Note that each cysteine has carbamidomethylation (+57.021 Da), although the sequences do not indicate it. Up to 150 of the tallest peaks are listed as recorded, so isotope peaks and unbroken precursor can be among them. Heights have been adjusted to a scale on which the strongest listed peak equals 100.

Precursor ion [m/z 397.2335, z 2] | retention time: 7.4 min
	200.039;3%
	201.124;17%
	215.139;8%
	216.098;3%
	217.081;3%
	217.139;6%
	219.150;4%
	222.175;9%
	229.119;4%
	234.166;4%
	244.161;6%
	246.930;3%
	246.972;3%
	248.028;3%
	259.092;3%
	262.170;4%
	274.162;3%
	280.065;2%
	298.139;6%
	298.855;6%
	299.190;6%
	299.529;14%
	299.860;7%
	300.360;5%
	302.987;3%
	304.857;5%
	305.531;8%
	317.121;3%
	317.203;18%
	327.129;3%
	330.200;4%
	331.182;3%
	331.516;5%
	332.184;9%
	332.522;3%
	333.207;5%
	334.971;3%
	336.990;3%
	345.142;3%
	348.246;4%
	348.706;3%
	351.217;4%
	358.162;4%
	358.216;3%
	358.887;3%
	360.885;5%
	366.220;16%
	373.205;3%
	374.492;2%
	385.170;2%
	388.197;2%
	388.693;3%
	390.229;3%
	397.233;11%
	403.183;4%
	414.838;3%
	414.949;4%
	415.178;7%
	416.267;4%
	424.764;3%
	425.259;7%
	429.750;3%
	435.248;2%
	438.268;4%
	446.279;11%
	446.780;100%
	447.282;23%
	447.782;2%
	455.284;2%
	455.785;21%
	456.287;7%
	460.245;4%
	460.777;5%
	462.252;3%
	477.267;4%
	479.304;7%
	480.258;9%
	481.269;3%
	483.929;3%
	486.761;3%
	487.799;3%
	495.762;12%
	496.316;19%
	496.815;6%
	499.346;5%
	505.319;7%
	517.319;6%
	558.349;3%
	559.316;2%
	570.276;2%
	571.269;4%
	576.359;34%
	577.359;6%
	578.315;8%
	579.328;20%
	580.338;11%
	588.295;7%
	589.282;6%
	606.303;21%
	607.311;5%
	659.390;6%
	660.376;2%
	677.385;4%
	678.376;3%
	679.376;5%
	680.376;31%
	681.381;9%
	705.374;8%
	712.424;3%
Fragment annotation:
- b2+, 215.139
- y2+, 222.175
- y3-H2O+, 333.207
- y3+, 351.217
- precursor++, 397.233
- y4-H2O+, 462.252
- y4+, 480.258
- y5+, 579.328
- y6+, 680.376
- y6+ isotope, 681.381
Ranking:
- ITVEEAK[Label:2H(4)] | more likely than not
Observed mass: 792.452 Da

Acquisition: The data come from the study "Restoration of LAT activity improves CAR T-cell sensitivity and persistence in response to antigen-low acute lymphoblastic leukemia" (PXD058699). The sample was sourced from Homo sapiens. The sample: strain: Jurkat (CD22BBz CAR clone) co-incubated with NALM6; material: cells; time: 15 min co-incubation; extract: phosphopeptides (TiO2 and Fe-NTA enrichment); fraction: high pH fraction 6. The proteins underwent trypsin digestion. Instrument: Q Exactive HF-X, HCD.